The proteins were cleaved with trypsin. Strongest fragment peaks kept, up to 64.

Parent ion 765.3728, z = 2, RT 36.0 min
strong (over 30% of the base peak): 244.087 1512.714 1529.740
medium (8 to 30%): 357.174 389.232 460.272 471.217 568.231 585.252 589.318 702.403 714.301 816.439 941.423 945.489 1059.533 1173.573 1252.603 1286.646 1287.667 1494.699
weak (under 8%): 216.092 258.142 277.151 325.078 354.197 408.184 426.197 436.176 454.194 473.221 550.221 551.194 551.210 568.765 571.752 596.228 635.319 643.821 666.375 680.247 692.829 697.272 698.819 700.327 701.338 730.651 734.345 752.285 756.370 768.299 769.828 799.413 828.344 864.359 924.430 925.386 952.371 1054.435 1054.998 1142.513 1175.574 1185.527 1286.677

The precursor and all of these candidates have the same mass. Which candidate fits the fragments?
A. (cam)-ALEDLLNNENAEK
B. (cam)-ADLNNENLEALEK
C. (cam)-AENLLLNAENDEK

Option: B; peptide: (cam)-ADLNNENLEALEK.

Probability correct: 0.85
Fragment assignments: b2 (244.09); y2-H2O (258.14); b3 (357.17); y3 (389.23); b4-NH3 (454.19); y4 (460.27); b4 (471.22); b5-NH3 (568.23); b5 (585.25); y5 (589.32); y11-NH3++ (635.32); y11++ (643.82); y12-NH3++ (692.83); b6-NH3 (697.27); y12++ (701.34); y6 (702.40); b6 (714.30); prec-H2O++ (756.37); y7-NH3 (799.41); y7 (816.44); b7 (828.34); b8 (941.42); y8 (945.49); y9 (1059.53); y10 (1173.57); y11 (1286.65); prec (1529.74)